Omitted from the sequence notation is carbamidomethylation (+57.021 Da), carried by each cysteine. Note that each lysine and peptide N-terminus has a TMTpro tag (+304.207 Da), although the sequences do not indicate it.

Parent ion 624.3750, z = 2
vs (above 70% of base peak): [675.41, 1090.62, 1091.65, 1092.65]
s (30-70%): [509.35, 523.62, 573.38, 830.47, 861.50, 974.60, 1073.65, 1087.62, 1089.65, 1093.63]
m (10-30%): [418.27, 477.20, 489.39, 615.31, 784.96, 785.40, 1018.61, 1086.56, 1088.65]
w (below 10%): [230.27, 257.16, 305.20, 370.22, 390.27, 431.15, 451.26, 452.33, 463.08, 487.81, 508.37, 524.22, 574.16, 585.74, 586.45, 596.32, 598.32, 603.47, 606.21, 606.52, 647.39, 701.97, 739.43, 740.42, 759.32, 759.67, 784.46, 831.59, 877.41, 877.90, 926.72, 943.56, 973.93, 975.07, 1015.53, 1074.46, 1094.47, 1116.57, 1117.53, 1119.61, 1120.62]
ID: LAGEWLVR
Probability correct: 99%
Mods: only the fixed ones
Molecular formula: C52[13C]7H95N13[15N]2O14
Explained intensity: 35%
Backbone bonds with an ion: 6 of 7
Order not fixed by the main ion series: G3-E4
Labelled peaks: b4 at 675.41, y4 at 573.38, b7 at 1073.65, y7 at 830.47, b5 at 861.50, b6 at 974.60, b1 at 418.27, parent-H2O^2 at 615.31, b2 at 489.39, y6 at 759.32, a1 at 390.27, y3-NH3 at 370.22, b7 iso1 at 1074.46, y2-NH3 at 257.16, y7 iso1 at 831.59, a4 at 647.39

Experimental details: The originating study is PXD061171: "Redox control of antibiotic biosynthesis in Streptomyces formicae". Material from Streptomyces formicae was analysed. Sample details: material: whole-cell biomass; medium: SFM agar; time: 5 days growth. The proteins underwent trypsin digestion. Peptides were fragmented with CID and the spectra were recorded on Orbitrap Eclipse. Low-resolution MS/MS; allow 0.5 m/z on fragment masses.